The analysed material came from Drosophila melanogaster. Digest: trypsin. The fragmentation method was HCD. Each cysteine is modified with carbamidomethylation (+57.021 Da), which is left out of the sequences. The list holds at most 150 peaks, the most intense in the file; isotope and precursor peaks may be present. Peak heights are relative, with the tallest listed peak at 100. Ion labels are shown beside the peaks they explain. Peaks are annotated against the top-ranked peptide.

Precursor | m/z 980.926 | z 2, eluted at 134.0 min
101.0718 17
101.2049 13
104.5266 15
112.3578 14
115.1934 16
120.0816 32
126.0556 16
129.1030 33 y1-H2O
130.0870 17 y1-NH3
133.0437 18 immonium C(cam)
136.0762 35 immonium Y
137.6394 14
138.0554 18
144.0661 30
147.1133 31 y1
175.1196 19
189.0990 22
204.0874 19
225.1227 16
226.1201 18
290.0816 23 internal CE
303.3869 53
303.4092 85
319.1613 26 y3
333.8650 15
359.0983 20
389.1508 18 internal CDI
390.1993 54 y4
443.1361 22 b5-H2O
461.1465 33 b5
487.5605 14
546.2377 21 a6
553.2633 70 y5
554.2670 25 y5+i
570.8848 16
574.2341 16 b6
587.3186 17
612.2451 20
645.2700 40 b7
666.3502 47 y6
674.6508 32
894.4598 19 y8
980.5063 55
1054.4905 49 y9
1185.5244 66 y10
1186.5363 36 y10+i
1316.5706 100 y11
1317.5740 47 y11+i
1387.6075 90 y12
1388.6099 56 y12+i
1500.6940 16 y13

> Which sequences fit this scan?
GGGCELAMMCDIIYAGDK (99%)

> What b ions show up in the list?
b5, b6 and b7.